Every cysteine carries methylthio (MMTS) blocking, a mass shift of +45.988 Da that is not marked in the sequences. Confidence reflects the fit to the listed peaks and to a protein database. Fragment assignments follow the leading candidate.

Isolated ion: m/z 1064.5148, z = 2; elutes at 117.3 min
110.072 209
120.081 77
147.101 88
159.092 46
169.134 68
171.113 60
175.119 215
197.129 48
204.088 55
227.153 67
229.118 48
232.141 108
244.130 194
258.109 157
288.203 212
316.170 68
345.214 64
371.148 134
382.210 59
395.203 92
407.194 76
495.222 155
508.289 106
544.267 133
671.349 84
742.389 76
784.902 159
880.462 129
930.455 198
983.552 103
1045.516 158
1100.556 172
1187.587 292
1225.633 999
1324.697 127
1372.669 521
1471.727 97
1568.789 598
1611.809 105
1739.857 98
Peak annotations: imm(H) = 110.072 | imm(F) = 120.081 | imm(W) = 159.092 | y1 = 175.119 | int(VSG) = 244.130 | y2 = 288.203 | y8 = 880.462 | y11 = 1225.633 | y12 = 1324.697 | y14 = 1611.809 | y15 = 1739.857
Assignment: EMQQWTVPTFPVSGHDLR, fairly confident, 90%
Formula: C95H142N26O28S | Monoisotopic mass: 2127.0208 Da | Mass error: -2.7 ppm | Explained intensity: 37% | Organism: Gallus gallus | Observed mass: 2127.015 Da

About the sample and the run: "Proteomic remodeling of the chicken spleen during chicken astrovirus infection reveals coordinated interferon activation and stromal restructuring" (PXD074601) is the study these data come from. The sample derives from Gallus gallus. Sample details: strain: specific-pathogen-free White Leghorn; material: spleen; time: 4 days post-infection. Digestion of the proteins employed trypsin. MS used: Q Exactive.